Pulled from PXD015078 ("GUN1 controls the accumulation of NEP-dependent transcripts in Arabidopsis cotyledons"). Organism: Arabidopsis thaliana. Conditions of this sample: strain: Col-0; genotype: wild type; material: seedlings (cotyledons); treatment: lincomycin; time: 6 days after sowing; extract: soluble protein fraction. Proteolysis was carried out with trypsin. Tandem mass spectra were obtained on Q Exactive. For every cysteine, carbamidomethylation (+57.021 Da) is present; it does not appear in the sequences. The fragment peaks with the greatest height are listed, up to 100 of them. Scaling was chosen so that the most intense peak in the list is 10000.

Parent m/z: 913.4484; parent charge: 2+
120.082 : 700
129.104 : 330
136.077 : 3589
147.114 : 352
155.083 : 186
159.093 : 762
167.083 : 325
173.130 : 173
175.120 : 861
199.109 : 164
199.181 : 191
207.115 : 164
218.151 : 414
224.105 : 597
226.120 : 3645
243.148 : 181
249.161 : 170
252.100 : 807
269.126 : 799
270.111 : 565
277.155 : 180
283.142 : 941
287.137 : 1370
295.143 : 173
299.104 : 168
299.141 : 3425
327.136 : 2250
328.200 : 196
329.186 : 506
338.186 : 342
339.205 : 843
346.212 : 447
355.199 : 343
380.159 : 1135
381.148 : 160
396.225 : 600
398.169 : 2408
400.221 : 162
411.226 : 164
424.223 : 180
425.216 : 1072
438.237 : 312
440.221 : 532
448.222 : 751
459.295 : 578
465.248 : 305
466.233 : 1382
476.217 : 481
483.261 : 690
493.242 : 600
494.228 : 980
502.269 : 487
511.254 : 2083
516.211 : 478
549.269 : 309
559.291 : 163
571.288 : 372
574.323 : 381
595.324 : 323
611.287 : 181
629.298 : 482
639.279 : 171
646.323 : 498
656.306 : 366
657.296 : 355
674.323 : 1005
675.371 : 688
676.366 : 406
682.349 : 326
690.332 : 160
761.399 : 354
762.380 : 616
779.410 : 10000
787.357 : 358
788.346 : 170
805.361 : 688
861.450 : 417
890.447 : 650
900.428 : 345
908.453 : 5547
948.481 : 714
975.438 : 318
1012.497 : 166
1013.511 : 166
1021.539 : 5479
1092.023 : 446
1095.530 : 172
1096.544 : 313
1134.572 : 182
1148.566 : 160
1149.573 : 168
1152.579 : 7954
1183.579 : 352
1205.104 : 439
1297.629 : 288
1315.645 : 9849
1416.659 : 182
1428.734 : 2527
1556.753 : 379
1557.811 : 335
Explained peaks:
immonium Y: 136.077
internal GP: 155.083
y1: 175.120
internal PQ: 226.120
internal LY-CO: 249.161
b3-H2O: 252.100
b3: 270.111
internal LY: 277.155
internal GPQ: 283.142
y2: 338.186
internal PQL: 339.205
internal PSGI: 355.199
b4-H2O: 380.159
internal GPQL: 396.225
b4: 398.169
y3: 425.216
a5: 483.261
b5-H2O: 493.242
b5-NH3: 494.228
y9-H2O++: 502.269
b5: 511.254
y5: 595.324
a6: 646.323
b6-H2O: 656.306
b6-NH3: 657.296
b6: 674.323
y7-H2O: 761.399
y7-NH3: 762.380
y7: 779.410
b7-H2O: 787.357
b7: 805.361
y8-H2O: 890.447
b8-H2O: 900.428
y8: 908.453
y9: 1021.539
y10-H2O: 1134.572
y10: 1152.579
y11-H2O: 1297.629
y11: 1315.645
y12: 1428.734
Best match: DGPQLYMIEPSGISYR
Posterior probability: 0.99
Molecular formula: C81H124N20O26S
Monoisotopic mass: 1824.8716 Da
Share of listed intensity explained: 72%
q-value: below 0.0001
Protein match: Proteasome subunit alpha type-3 (PAG1, O23715)
Organism: Arabidopsis thaliana
Neutral mass: 1824.882 Da